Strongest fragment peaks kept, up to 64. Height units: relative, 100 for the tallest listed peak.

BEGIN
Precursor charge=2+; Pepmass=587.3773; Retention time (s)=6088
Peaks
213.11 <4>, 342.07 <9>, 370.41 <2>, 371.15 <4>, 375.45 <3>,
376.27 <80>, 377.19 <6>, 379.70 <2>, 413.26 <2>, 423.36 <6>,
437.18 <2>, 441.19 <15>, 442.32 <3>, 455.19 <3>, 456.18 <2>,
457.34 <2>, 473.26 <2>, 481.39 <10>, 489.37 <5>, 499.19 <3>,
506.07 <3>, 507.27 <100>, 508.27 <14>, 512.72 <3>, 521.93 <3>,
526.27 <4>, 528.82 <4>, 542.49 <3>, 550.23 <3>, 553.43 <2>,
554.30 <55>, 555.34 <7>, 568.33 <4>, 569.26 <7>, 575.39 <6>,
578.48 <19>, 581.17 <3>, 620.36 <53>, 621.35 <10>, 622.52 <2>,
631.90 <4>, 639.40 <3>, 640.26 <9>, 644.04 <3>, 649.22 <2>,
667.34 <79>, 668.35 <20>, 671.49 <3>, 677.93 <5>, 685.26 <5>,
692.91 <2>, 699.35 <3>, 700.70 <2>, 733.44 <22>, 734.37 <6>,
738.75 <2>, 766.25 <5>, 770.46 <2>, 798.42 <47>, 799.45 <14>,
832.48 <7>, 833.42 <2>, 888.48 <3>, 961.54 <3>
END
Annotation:
y1 +K[TMT6plex] 376.27
y2 +M 507.27
y3 +L 620.36
y4 +L 733.44
y5 +V 832.48
y6 +E 961.54
y6++ 481.39
b2 +IV 213.11
b3 +E 342.07
b4 +V 441.19
b5 +L 554.30
b6 +L 667.34
b7 +M 798.42
a4 413.26
a5 526.27
a6 639.40
a7 770.46
prec-H2O++ 578.48
y1 isotope 377.19
b4 isotope 442.32
y2 isotope 508.27
b5 isotope 555.34
y3 isotope 621.35
b6 isotope 668.35
y4 isotope 734.37
b7 isotope 799.45
y5 isotope 833.42
Match: IVEVLLMK[TMT6plex]
Assignment confidence: firm, 99%
Modified residues: a TMT 6/10/11-plex tag on K8; Chemical formula: C52[13C]4H101N10[15N]O13S; Theoretical neutral mass: 1172.7406 Da; Mass error: -0.4 ppm; Bonds covered: 6 of 7; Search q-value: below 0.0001; Stretches of unproven order: I1-V2

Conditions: The sample comes from Homo sapiens. Conditions of this sample: strain: SH-SY5Y; material: cell lysate; extract: streptavidin enrichment of probe-labelled proteins. Peptides were generated by digestion with trypsin. Tandem mass spectra were obtained on Orbitrap Fusion Lumos by means of CID fragmentation. Fragment tolerance: 0.5 m/z.